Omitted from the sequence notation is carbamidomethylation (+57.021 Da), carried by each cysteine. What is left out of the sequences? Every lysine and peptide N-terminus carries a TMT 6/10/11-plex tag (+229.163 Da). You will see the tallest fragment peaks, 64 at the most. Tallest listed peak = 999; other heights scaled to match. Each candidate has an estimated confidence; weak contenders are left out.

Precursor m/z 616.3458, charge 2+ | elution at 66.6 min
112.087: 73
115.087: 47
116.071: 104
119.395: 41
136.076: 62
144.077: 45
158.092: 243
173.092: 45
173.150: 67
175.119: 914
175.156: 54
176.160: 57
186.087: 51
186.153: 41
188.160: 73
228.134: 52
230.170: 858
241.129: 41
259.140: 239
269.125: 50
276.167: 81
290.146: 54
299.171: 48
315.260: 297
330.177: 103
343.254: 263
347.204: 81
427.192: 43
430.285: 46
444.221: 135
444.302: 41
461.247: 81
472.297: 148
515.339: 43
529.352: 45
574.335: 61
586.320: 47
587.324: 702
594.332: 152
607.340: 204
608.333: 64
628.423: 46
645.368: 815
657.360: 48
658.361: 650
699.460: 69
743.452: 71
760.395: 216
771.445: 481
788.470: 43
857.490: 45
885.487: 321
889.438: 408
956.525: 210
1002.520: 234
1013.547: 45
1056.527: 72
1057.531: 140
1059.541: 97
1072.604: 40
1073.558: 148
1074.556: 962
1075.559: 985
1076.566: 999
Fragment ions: 175.119 (y1+), 276.167 (y2+), 347.204 (y3+), 461.247 (y4+), 574.335 (y5+), 645.368 (y6+), 760.395 (y7+), 889.438 (y8+), 343.254 (b1+), 472.297 (b2+), 587.324 (b3+), 658.361 (b4+), 771.445 (b5+), 885.487 (b6+), 956.525 (b7+), 158.092 (y1-NH3+), 259.140 (y2-NH3+), 330.177 (y3-NH3+), 444.221 (y4-NH3+), 315.260 (a1+), 444.302 (a2+), 743.452 (a5+), 857.490 (a6+), 607.340 (prec-H2O++), 173.092 (int. AT), 186.087 (int. NA), 228.134 (int. LN), 299.171 (int. ALN), 112.087 (Imm-R-NH3), 230.170 (intact tag)
Top hit: IEDALNATR [0.99]
Molecular formula: C49[13C]4H91N14[15N]O18; Calculated mass: 1230.6771 Da; Source protein: Chaperonin GroEL 2 (groEL2, Q5N3T6); Organism: Synechococcus sp.; Order not fixed by the main ion series: none

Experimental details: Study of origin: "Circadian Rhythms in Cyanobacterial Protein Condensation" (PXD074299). The sample was sourced from Synechococcus elongatus PCC 7942 = FACHB-805. Conditions of this sample: strain: PCC 7942; time: dawn; extract: insoluble pellet fraction. The peptides result from digestion with trypsin. Acquired on Orbitrap Fusion Lumos with HCD.